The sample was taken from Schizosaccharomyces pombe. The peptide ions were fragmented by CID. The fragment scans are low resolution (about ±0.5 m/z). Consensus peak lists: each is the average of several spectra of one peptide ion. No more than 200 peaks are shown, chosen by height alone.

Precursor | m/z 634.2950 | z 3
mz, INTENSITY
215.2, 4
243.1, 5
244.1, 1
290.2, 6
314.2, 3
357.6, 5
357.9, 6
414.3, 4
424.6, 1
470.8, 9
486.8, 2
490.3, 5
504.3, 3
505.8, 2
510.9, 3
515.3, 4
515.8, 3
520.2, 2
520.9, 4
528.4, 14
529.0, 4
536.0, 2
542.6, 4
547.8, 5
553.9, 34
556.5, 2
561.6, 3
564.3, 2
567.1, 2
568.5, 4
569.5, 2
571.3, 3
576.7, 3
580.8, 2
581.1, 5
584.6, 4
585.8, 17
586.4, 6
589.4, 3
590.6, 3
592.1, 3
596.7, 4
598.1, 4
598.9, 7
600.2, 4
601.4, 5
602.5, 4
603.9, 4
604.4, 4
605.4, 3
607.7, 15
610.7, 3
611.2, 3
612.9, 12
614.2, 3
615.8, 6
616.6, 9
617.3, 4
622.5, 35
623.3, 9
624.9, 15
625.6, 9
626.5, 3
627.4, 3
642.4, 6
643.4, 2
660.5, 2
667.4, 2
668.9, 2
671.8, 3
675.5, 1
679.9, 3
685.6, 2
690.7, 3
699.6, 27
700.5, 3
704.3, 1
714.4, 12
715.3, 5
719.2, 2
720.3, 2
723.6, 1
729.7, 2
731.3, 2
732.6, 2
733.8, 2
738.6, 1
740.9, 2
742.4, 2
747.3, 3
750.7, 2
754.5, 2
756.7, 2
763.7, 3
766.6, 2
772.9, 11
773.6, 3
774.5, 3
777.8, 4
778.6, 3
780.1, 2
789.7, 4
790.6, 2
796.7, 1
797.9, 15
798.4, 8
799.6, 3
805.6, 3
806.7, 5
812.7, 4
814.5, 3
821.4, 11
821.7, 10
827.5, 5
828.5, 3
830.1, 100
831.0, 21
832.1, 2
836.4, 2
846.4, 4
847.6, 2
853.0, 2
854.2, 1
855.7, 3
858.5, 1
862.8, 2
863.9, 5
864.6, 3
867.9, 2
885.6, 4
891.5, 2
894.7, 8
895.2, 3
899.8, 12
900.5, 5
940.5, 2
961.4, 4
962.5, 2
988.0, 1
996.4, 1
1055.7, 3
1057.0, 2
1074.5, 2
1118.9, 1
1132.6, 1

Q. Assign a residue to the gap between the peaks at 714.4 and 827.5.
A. Observed difference: 113.1. Matching residue: leucine or isoleucine (L/I). Residue mass: 113.1.

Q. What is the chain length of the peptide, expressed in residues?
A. The peptide is 16 residues long.

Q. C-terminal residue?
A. R = arginine.

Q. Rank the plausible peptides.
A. LENM(ox)NLDDILSHAEDR
Estimated confidence: 99%

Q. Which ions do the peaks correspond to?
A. 243.1 (b2) | 290.2 (y2) | 470.8 (y8^2+) | 490.3 (y4) | 504.3 (b4) | 528.4 (y9^2+) | 553.9 (y14^3+) | 585.8 (y10^2+) | 699.6 (y12^2+) | 714.4 (y6) | 715.3 (y6 isotope) | 731.3 (b6) | 772.9 (y13^2+) | 827.5 (y7) | 828.5 (y7 isotope) | 830.1 (y14^2+) | 846.4 (b7) | 847.6 (b7 isotope) | 894.7 (y15^2+) | 940.5 (y8) | 961.4 (b8) | 962.5 (b8 isotope) | 1074.5 (b9)

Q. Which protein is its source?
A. Chromodomain helicase hrp1 (hrp1, Q9US25), residues 895 to 910.

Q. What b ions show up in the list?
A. b2, b4, b6, b7, b8 and b9.

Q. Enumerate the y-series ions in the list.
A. y2, y4, y6, y7, y8, y9, y10, y12, y13, y14 and y15.

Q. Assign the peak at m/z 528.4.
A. m/z 528.4 represents y9^2+, namely the last 9 residues (DILSHAEDR), charge 2+.